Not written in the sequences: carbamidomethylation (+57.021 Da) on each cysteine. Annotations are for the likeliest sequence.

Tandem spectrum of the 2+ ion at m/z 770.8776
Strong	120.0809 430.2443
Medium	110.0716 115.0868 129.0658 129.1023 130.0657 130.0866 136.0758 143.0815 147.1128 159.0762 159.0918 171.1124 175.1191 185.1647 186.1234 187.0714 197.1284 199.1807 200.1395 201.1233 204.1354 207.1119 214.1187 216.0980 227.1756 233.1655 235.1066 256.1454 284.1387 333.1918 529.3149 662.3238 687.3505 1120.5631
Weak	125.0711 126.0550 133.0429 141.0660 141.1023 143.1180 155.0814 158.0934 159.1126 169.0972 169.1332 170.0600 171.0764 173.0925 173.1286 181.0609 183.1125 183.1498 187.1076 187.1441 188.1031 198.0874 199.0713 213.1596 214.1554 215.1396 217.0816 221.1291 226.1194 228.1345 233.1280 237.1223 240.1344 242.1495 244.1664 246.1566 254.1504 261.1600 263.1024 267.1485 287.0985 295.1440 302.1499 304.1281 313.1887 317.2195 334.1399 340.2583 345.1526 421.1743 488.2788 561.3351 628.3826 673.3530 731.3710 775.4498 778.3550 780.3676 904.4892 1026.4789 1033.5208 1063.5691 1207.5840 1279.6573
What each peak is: 147.1128 y1 +K; 333.1918 y2 +W; 430.2443 y3 +P; 529.3149 y4 +V; 628.3826 y5 +V; 775.4498 y6 +F; 904.4892 y7 +E; 1120.5631 y9 +SE; 187.0714 b2 +AD; 334.1399 b3 +F; 421.1743 b4 +S; 129.1023 y1-H2O; 130.0866 y1-NH3; 159.0762 a2; 120.0809 imm(F); 159.0918 imm(W)
Likeliest peptide: ADFSSEEFVVPWK (prob. 90%)
Mods: none
Formula: C73H101N15O22
Monoisotopic mass: 1539.7246 Da
Precursor mass error: +10.4 ppm
Backbone bonds with an ion: 10 of 12
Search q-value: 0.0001
Protein match: Phenylethanolamine N-methyltransferase (PNMT, H0YVI1)
Residues: 60-72
Residues the ladder does not order: A1-D2, S5-E6

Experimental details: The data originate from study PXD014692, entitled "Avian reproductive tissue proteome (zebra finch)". Taxon: Taeniopygia guttata. Sample conditions: run type: fraction series; extract: RIPA buffer protein extract, SDS-PAGE in-gel tryptic digest. Protein cleavage by trypsin. Instrument: Q Exactive; fragmentation: HCD.